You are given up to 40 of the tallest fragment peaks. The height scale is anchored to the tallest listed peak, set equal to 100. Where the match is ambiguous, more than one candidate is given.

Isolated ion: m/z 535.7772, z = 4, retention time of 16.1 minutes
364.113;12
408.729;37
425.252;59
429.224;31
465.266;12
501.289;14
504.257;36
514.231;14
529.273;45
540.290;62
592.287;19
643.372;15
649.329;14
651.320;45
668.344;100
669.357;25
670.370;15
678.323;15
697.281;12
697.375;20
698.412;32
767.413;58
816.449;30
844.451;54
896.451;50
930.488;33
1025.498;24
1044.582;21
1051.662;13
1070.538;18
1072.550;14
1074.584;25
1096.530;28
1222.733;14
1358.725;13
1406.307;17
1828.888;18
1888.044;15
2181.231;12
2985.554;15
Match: [+42.0106]-MKRAPAFLSAEEVQDHLR 98%
Calculated mass: 2139.0895 Da
Precursor mass error: -4.6 ppm
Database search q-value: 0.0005
Organism: Mus musculus
Observed mass: 2139.080 Da
Residues the ladder does not order: M1-A6, D15-R18
Peak annotations: 668.34: y5 | 540.29: y4 | 767.41: y6 | 844.45: b7 | 896.45: y7 | 651.32: y5-NH3 | 504.26: y8-H2O 2+ | 816.45: a7 | 1096.53: y9 | 1025.50: y8 | 1044.58: b9 | 697.38: b6 | 592.29: y10 2+

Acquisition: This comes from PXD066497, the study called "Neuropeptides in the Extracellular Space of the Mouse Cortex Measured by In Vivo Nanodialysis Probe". The sample is from Mus musculus. Neuropeptides in the extracellular space of mouse primary somatosensory cortex were sampled in vivo with a membrane-free silicon nanodialysis probe and analysed by LC-MS (DDA-PASEF discovery, PRM-PASEF targeted). Somatosensory cortex tissue extracts were analysed by DDA to build a spectral library and to compare peptides with local mRNA expression. Dialysate: collected in capillaries, C18 ZipTip cleanup. Tissue: three-step extraction (water, acidified acetone, 0.25% formic acid). nanoElute C18 column (75 µm x 150 mm), 0.1% formic acid/acetonitrile gradient, timsTOF Pro, DDA-PASEF or PRM-PASEF. Peptides analyzed as is, no protease digest. Spectra were acquired on timsTOF Pro.